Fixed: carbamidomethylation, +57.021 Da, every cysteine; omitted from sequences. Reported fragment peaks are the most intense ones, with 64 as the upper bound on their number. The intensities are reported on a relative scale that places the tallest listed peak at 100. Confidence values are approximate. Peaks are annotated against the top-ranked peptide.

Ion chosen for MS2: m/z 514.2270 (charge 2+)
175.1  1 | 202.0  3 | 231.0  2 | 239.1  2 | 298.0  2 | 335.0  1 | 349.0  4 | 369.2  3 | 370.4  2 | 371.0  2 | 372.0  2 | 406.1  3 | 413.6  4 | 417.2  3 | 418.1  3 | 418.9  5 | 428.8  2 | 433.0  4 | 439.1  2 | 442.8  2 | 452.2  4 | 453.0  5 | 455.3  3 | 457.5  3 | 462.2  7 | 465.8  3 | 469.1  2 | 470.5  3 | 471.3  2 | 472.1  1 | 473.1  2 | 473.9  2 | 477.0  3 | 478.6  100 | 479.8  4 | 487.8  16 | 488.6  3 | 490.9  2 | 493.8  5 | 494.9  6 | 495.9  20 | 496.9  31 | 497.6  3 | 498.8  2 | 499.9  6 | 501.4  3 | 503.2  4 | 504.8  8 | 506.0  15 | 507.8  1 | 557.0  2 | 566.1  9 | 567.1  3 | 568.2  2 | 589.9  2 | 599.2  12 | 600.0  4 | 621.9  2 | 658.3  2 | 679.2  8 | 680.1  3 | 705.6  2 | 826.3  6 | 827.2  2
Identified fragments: b2 (202.0), y2 (335.0), b3 (349.0), y3 (406.1), b4 (462.2), precursor-NH3++ (506.0), y4 (566.1), y4 13C (567.1), y5 (679.2), y5 13C (680.1), y6 (826.3), y6 13C (827.2)
Leading candidate: SNFICACR
Certainty: 90%
Formula: C41H66N14O13S2 | Calculated mass: 1026.4375 Da | Mass error: +1.9 ppm | Residues the ladder does not order: S1-N2, C7-R8

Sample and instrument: For digestion, trypsin was used. Frag. method: CID. Low-resolution MS/MS; allow 0.5 m/z on fragment masses.